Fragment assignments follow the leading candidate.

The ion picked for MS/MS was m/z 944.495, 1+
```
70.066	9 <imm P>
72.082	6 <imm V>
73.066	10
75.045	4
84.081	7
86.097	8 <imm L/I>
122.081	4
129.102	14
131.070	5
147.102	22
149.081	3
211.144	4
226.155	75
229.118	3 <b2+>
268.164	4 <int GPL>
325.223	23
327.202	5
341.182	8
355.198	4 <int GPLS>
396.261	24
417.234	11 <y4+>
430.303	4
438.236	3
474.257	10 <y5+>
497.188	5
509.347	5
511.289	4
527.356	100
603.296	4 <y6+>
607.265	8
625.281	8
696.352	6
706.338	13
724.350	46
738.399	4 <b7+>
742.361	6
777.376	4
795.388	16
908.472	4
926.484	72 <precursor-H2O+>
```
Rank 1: VEIEGPLST
Conf.: very strong, 99%
Molecular formula: C41H69N9O16 | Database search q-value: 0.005 | Protein match: Proteasome subunit beta type-4 (PSMB4, P28070) | Species: Homo sapiens | Measured neutral mass: 943.488 Da | Stretches of unproven order: V1-E2, P6-L7, S8-T9

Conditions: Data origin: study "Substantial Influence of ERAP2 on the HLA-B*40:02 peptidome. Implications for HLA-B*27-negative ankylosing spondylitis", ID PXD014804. The sample was taken from Homo sapiens. Sample details: strain: HMy2.C1R transfected with HLA-B*40:02; material: B lymphoblastoid cells; extract: HLA class I-bound peptides (W6/32 immunoaffinity, acid elution). Prep note: protease digestion skipped. Fragmentation by HCD; spectra measured on Q Exactive.